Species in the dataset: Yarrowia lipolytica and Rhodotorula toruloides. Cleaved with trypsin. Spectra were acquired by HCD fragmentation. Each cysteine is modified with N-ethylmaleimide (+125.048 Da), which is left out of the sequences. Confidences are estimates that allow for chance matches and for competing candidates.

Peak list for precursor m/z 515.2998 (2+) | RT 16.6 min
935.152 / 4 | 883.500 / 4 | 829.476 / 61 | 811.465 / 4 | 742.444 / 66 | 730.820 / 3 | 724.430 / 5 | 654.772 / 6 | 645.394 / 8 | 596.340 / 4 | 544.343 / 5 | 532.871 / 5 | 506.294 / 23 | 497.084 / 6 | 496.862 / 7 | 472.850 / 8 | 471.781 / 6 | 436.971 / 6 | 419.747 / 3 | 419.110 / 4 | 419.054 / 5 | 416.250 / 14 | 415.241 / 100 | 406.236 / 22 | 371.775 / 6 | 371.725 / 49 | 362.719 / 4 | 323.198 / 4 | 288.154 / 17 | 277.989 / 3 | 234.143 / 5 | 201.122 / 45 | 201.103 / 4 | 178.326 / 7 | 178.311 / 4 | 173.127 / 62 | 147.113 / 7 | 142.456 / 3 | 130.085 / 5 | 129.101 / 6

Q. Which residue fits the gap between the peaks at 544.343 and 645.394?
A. Peak-to-peak difference 101.051; matches threonine (T), residue mass 101.048.

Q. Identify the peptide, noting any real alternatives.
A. SLSPTKPTAK
Estimated probability: 99%

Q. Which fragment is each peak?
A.
415.241	y8++
742.444	y7
173.127	a2
829.476	y8
371.725	y7++
201.122	b2
506.294	precursor-H2O++
406.236	y8-H2O++
288.154	b3
416.250	y4
645.394	y6
147.113	y1
471.781	y9++
129.101	y1-H2O
544.343	y5
724.430	y7-H2O
130.085	y1-NH3
811.465	y8-H2O
362.719	y7-H2O++
596.340	b6-H2O
883.500	b9
323.198	y6++

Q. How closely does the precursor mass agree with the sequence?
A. From the calculated m/z, 515.3006, an error of -1.5 ppm follows.

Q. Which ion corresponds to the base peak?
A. For m/z 415.241, the assignment is y8++: the last 8 residues (SPTKPTAK), charge 2+.

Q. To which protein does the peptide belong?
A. FGENESH: predicted gene_2.1 protein (FGENESH: predicted gene_2.1, A0A0K3CCS8, Rhodotorula toruloides), residues 285 to 294.